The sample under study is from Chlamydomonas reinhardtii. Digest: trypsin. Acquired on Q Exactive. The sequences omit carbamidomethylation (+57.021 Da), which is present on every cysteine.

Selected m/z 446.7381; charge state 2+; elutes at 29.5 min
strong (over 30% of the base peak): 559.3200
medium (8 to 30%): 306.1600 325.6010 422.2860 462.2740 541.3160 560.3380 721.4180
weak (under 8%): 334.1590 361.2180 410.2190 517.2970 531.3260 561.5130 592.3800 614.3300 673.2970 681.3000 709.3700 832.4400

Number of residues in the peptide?
7 residues.

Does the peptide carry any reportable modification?
No reportable modification.

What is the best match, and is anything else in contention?
  FWPTVSR 0.90

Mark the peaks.
y3 at 361.2180 | y4 at 462.2740 | y5 at 559.3200 | b2 at 334.1590 | y5-18 at 541.3160 | a2 at 306.1600

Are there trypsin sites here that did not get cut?
No missed sites.

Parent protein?
Glycine cleavage system P protein (CHLRE_12g534800v5, A8IVM9), residues 1006 to 1012.

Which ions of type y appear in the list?
y3, y4 and y5.

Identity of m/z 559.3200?
At m/z 559.3200: y5, corresponding to the last 5 residues (PTVSR), charge 1+.